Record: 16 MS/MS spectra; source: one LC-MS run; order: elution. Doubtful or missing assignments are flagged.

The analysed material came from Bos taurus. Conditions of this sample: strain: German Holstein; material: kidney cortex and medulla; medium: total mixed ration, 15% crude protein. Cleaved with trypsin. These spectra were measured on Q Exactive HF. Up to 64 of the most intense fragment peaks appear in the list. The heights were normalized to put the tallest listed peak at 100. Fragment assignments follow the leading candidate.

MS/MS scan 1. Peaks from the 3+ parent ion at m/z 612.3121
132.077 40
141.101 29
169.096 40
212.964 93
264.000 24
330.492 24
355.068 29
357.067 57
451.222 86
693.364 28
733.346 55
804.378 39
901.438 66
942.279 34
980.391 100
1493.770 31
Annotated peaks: y9 (733.346), y10 +A (804.378), y11 +P (901.438), y11^2 (451.222), b7 (693.364)
Call: AKQNPPGPAAPAGGTGDAAGK via the M+2 peak, probability 60%

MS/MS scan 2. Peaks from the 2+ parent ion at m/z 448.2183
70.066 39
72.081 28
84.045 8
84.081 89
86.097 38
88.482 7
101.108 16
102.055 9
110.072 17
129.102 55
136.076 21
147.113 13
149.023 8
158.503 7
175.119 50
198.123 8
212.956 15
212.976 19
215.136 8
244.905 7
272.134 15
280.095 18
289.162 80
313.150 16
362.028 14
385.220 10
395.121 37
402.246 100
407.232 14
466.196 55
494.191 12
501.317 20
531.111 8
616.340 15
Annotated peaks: y1 +R (175.119), y2 +N (289.162), y3 +L (402.246), y4 +V (501.317), y5 +D (616.340), b2 +KC[+47.9847] (280.095), b3 +D (395.121), b4 +V (494.191), y2-NH3 (272.134), y3-NH3 (385.220), a1 (101.108), a4 (466.196), Imm-V (72.081), Imm-K-NH3 (84.081), Imm-L/I (86.097)
Call: KC[+47.9847]DVLNR, probability 90%

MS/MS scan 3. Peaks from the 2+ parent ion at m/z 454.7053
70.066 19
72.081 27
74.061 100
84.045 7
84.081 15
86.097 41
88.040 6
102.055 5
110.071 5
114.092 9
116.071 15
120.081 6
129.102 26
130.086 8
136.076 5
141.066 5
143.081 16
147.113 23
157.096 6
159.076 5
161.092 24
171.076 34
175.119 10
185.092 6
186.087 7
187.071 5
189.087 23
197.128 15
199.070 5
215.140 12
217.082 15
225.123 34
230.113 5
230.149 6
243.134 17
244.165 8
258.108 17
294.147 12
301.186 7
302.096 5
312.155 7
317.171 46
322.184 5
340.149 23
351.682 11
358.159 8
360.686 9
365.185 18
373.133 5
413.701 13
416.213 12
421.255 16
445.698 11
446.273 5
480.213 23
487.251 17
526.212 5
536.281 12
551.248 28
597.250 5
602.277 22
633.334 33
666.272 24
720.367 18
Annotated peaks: y1 +K (147.113), y2 +M[+15.9949] (294.147), y3 +A (365.185), y4 +D (480.213), y5 +A (551.248), y6 +D (666.272), b2 +[+27.9949]-LT (243.134), b3 +D (358.159), y1-H2O (129.102), y1-NH3 (130.086), y2-CH4SO (230.149), y3-CH4SO (301.186), y4-CH4SO (416.213), y5-CH4SO (487.251), y6-CH4SO (602.277), b2-H2O (225.123), b3-H2O (340.149), b5-H2O (526.212), b6-H2O (597.250), a1 (114.092), a2 (215.140), parent-H2O^2 (445.698), internal-ADA (258.108), internal-DAD (302.096), internal-DADA (373.133), Imm-T (74.061), Imm-K-NH3 (84.081), Imm-L/I (86.097), Imm-D (88.040)
Call: [+27.9949]-LTDADAM[+15.9949]K, probability 85%

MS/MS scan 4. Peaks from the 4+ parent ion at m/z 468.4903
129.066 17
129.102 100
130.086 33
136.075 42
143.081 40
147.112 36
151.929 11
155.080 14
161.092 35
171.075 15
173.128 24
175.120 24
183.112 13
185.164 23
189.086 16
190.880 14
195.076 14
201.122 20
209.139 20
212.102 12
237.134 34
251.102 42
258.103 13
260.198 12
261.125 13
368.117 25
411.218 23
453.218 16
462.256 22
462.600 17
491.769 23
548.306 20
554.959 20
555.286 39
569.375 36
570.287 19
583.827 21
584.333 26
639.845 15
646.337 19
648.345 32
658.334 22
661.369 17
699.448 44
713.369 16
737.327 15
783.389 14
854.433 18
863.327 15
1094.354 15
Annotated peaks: y1 +K (147.112), y2 +L (260.198), y5 +EEQ (646.337), y6 +H (783.389), y7 +A (854.433), y8^2 +K (491.769), y9^2 +L (548.306), y10^2 +A (583.827), y11^2 +E (648.345), b2 +ST (189.086), y1-H2O (129.102), y1-NH3 (130.086), y11-NH3^2 (639.845), b2-H2O (171.075), a2 (161.092), y10^2 iso1 (584.333)
Call: STQGAEEALKAHEEQLK via the M+2 peak, probability 99%

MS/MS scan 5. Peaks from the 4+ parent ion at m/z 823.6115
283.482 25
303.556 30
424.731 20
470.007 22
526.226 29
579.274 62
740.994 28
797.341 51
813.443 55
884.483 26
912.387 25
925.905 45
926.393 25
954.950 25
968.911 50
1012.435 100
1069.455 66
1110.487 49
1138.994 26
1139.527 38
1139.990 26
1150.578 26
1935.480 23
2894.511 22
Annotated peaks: y6 (579.274), y18^2 (968.911), y21^2 +PVS (1110.487), y22^2 +G (1138.994), b8 (797.341), b10 +NT (1012.435), b11 +G (1069.455), b11-H2O^2 (526.226)
Call: GLHSEGSENTGPVSSGSDC[+71.0371]HETEELVGSNSSK via the M+3 peak, probability 60%

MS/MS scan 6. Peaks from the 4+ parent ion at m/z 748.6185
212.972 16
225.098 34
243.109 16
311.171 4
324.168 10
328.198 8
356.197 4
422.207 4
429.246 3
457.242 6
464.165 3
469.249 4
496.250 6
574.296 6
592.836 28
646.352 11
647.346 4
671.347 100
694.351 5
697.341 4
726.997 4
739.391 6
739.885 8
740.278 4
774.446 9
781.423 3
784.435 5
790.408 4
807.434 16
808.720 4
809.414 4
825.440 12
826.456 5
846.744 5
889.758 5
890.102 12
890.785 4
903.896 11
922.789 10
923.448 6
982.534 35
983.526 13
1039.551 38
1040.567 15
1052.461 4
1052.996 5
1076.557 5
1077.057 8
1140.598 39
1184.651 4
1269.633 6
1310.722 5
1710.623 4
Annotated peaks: y5 (646.352), y6 +K (774.446), y10 (1184.651), y10^2 (592.836), y18^3 (694.351), y19^2 +A (1076.557), y23^2 (1269.633), y23^3 (846.744), y24^3 +E (889.758), y25^3 +V (922.789), b2 +SH (225.098), b3 +V (324.168), b7 (740.278), b17^2 (903.896), b20^2 +PAE (1052.461), y19^2 iso1 (1077.057)
Call: SHVEDGDVAEAPRAEQDPAELKTQLER via the M+1 peak, probability 90%

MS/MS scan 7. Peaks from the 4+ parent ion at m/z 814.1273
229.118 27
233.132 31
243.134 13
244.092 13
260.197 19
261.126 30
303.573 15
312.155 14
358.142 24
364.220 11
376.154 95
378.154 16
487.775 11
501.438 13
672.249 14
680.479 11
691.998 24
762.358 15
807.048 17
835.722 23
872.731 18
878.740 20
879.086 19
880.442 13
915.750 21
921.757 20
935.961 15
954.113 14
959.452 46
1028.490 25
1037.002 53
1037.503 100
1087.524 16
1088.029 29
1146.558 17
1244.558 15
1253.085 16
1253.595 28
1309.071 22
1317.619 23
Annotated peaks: y2 +IK (260.197), y9 (1146.558), y14^2 (880.442), y17^2 +PTD (1037.002), y18^2 +T (1087.524), b2 +DL (229.118), b3 +M[+15.9949] (376.154), y17-NH3^2 (1028.490), b3-CH4SO (312.155), b3-H2O (358.142), y17^2 iso1 (1037.503), y18^2 iso1 (1088.029)
Call: DLM[+15.9949]LEESDQTPTDKIENEEQDEQKEIK via the M+3 peak, probability 90%

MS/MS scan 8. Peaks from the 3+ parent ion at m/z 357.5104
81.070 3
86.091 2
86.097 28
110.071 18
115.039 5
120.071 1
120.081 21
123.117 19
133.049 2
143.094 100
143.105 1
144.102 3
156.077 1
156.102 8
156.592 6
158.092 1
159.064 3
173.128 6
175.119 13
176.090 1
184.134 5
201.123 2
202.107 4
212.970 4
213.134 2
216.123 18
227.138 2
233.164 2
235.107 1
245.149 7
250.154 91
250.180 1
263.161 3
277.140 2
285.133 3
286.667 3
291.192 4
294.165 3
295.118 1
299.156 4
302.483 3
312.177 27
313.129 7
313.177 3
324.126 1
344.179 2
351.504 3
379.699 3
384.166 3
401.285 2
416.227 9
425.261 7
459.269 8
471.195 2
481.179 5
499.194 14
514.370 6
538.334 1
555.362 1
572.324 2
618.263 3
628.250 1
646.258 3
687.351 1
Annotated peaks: y1 +R (175.119), y2 +H (312.177), y2^2 (156.592), y3 +L (425.261), y3^2 (213.134), y4 +F (572.324), y4^2 (286.667), y5 +D (687.351), y5^2 (344.179), y6^2 +A (379.699), y7^3 +H (299.156), b2 +[+27.9949]-FH (313.129), b3 +A (384.166), b4 +D (499.194), b5 +F (646.258), y1-NH3 (158.092), y2-H2O (294.165), b2-H2O (295.118), b4-H2O (481.179), b5-H2O (628.250), a2 (285.133), a4 (471.195), a5 (618.263), parent-H2O^3 (351.504), Imm-L/I (86.097), Imm-H (110.071), Imm-F (120.081)
Call: [+27.9949]-FHADFLHR, probability 85%

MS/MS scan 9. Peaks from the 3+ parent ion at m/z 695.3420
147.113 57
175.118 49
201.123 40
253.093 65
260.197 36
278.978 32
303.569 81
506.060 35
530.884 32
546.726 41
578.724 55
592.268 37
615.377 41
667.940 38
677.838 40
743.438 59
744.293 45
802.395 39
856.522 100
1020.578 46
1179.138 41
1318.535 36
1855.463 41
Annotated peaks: y1 +K (147.113), y2 +L (260.197), y5 +NQL (615.377), y6 +Q (743.438), y7 +L (856.522), b2 +DH (253.093), b7-H2O (744.293)
Call: DHSTSFSNSTYLQNQLLK via the M+1 peak, probability 90%

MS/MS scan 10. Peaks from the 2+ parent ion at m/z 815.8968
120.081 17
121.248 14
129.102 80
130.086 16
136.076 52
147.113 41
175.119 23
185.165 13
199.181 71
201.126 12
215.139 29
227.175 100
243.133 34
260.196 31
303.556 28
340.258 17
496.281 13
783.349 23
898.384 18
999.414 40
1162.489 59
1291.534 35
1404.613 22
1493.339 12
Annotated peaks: y1 +K (147.113), y6 (783.349), y7 +D (898.384), y8 +T (999.414), y9 +Y (1162.489), y10 +E (1291.534), y11 +L (1404.613), b2 +LL (227.175), b3 +L (340.258), y1-H2O (129.102), y1-NH3 (130.086), a2 (199.181), internal-LE-CO (215.139), internal-LE (243.133), Imm-Y (136.076)
Call: LLLEYTDSNYEE[+14.0157]K, probability 45%; else LLLEYTDSNYE[+14.0157]EK, probability 45%

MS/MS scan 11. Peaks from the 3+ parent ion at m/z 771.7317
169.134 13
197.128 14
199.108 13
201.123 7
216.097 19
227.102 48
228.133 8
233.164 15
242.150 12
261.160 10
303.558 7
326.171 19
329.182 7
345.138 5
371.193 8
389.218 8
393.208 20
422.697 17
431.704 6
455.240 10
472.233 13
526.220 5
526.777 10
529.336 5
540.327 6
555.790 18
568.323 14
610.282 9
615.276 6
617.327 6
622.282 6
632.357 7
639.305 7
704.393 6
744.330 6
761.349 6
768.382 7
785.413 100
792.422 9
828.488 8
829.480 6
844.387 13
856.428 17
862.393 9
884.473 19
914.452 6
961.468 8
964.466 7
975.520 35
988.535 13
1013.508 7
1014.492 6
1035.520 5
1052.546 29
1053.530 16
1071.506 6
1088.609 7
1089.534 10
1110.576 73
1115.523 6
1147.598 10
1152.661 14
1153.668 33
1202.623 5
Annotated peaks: y5 (617.327), y7 +PA (785.413), y7^2 (393.208), y8 +V (884.473), y9 +E (1013.508), y10 +P (1110.576), y10^2 (555.790), b2 +TN (216.097), b3 +L (329.182), b7 (761.349), b8 +T (862.393), b9 +V (961.468), b10 +Q (1089.534), b11 +L (1202.623), y7-NH3 (768.382), b7-NH3 (744.330), b8-H2O (844.387), b10-H2O (1071.506), internal-PEV (326.171), internal-PANEN (526.220), internal-PANENI (639.305)
Call: TNLDGM[+15.9949]ITVQLPEVPANENIK via the M+1 peak, probability 99%

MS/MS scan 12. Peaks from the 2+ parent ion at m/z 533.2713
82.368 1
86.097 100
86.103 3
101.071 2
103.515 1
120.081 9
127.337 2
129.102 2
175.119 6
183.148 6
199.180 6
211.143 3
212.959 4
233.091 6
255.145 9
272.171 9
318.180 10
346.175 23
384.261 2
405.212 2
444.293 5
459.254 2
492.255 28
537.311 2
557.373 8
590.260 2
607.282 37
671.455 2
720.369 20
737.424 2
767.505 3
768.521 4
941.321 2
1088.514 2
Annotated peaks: y1 +R (175.119), y2 +P (272.171), y4 +GY (492.255), y5 +D (607.282), y6 +I (720.369), b2 +[+27.9949]-GF (233.091), b3 +L (346.175), y2-NH3 (255.145), y5-NH3 (590.260), a3 (318.180), Imm-L/I (86.097), Imm-F (120.081)
Call: [+27.9949]-GFLIDGYPR, probability 90%

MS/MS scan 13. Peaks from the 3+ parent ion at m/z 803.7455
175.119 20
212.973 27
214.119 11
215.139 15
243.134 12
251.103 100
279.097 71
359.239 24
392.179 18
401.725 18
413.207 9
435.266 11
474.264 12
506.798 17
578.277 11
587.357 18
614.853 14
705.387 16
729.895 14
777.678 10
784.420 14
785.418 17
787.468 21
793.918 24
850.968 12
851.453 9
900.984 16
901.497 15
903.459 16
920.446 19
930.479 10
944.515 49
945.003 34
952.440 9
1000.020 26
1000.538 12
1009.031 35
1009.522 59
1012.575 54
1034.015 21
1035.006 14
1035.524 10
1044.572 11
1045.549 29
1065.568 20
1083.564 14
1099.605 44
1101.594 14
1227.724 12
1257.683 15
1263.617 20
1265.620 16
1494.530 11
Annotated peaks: y1 +R (175.119), y3 +LA (359.239), y4 +D (474.264), y5 +L (587.357), y7 +SL (787.468), y9 +PQ (1012.575), y9^2 (506.798), y10 +S (1099.605), y11 +K (1227.724), y14^2 +ETE (793.918), y16^2 +TL (900.984), y17^2 +S (944.515), y18^2 +E (1009.031), y19^2 +I (1065.568), b2 +DY (279.097), b3 +I (392.179), y14-NH3^2 (785.418), y18-H2O^2 (1000.020), a2 (251.103), internal-TL (215.139), internal-IE (243.134)
Call: DYIESTLETEKSPQSLLDLAR via the M+1 peak, probability 99%

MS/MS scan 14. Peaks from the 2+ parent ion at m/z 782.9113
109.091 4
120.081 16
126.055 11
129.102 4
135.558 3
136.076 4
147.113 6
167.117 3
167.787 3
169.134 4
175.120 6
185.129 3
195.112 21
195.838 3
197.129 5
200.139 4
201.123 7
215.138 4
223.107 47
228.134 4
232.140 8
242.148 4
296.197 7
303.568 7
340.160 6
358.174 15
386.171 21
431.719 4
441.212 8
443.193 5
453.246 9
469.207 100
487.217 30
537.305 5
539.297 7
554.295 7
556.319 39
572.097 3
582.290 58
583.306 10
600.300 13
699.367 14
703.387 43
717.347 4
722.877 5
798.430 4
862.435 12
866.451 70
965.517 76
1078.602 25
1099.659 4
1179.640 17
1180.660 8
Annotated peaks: y1 +R (175.120), y2 +G (232.140), y5 +PVQ (556.319), y6 +F (703.387), y7 +Y (866.451), y8 +V (965.517), y9 +I (1078.602), y10 +T (1179.640), b1 +[+27.9949]-P (126.055), b2 +P (223.107), b3 +Y (386.171), b4 +T (487.217), b5 +I (600.300), b6 +V (699.367), b7 +Y (862.435), y5-NH3 (539.297), b4-H2O (469.207), b5-H2O (582.290), a2 (195.112), a3 (358.174), internal-PV-CO (169.134), internal-PV (197.129), internal-VQ-CO (200.139), internal-TI (215.138), internal-VQ (228.134), Imm-F (120.081), Imm-Y (136.076)
Call: [+27.9949]-PPYTIVYFPVQGR, probability 85%

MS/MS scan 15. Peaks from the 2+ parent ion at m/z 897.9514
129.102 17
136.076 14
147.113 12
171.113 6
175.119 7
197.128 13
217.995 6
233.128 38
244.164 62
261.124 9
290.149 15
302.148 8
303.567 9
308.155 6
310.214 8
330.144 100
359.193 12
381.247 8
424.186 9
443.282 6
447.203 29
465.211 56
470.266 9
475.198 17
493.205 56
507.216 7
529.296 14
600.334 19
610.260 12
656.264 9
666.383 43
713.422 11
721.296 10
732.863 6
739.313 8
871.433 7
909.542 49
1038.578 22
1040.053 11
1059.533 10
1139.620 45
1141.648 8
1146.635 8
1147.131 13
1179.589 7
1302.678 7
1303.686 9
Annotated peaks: y1 +K (147.113), y2 +P (244.164), y3 +D (359.193), y5 +GL (529.296), y6 +A (600.334), y7 +I (713.422), y9 +PV (909.542), y10 +E (1038.578), y11 +T (1139.620), y12 +Y (1302.678), b3 +[+27.9949]-FGP (330.144), b4 +Y (493.205), b5 +Y (656.264), y1-H2O (129.102), b4-H2O (475.198), b6-H2O (739.313), a3 (302.148), a4 (465.211), internal-GL (171.113), internal-PV (197.128), internal-PY-CO (233.128), internal-PY (261.124), internal-PVI (310.214), internal-PVIA (381.247), internal-PYY (424.186), Imm-Y (136.076), y12 iso1 (1303.686)
Call: [+27.9949]-FGPYYTEPVIAGLDPK, probability 90%

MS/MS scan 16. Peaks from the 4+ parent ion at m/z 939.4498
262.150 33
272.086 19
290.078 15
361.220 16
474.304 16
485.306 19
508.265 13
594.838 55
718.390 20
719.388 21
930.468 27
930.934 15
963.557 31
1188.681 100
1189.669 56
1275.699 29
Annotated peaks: y2 +SR (262.150), y3 +V (361.220), y4 +L (474.304), y8 (963.557), y10 +PQ (1188.681), y10^2 (594.838), y11 +S (1275.699), b2 +DC[+71.0371] (290.078)
Call: DC[+71.0371]SGSISYTELQQALSQM[+15.9949]GYN[+0.9840]LSPQFTQLLVSR via the M+2 peak, probability 30%; else DC[+71.0371]SGSISYTELQ[+0.9840]QALSQM[+15.9949]GYNLSPQFTQLLVSR via the M+2 peak, probability 10%; else DC[+71.0371]SGSISYTELQQ[+0.9840]ALSQM[+15.9949]GYNLSPQFTQLLVSR via the M+2 peak, probability 5%; else DC[+71.0371]SGSISYTELQQALSQ[+0.9840]M[+15.9949]GYNLSPQFTQLLVSR via the M+2 peak, probability 5%